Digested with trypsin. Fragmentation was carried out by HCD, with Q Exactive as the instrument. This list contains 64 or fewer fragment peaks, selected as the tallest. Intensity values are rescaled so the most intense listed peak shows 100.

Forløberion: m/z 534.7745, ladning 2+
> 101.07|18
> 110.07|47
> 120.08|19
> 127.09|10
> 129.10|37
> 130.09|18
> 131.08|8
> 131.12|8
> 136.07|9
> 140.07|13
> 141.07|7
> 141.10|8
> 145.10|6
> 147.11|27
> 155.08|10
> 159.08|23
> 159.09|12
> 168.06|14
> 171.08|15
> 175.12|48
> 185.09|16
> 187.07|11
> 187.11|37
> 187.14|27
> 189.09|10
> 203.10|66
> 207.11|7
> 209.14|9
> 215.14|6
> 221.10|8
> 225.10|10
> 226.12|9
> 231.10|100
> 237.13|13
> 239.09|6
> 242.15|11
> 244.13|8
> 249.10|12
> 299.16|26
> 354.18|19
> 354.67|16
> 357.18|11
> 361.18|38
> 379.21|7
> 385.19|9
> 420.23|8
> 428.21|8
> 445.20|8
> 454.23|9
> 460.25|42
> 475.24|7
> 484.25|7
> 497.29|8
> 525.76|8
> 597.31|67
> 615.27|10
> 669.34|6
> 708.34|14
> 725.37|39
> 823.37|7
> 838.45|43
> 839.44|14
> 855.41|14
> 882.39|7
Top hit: TELQHVGER - high, 99%
Mods: none
Error: -1.4 ppm
Intensity explained: 59%
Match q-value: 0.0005
Measured neutral mass: 1067.534 Da
Peak annotations: {"y1 +R": 175.12, "y3 +GE": 361.18, "y4 +V": 460.25, "y5 +H": 597.31, "y5++": 299.16, "y6 +Q": 725.37, "y7 +L": 838.45, "y8++ +E": 484.25, "b2 +TE": 231.10, "y6-NH3": 708.34, "y6-H2O++": 354.18, "y6-NH3++": 354.67, "y8-H2O++": 475.24, "b4-H2O": 454.23, "a2": 203.10, "precursor-H2O++": 525.76, "GE-CO internal": 159.08, "GE internal": 187.07, "HV-CO internal": 209.14, "HV internal": 237.13, "LQ internal": 242.15, "LQH internal": 379.21, "imm. Q": 101.07, "imm. H": 110.07}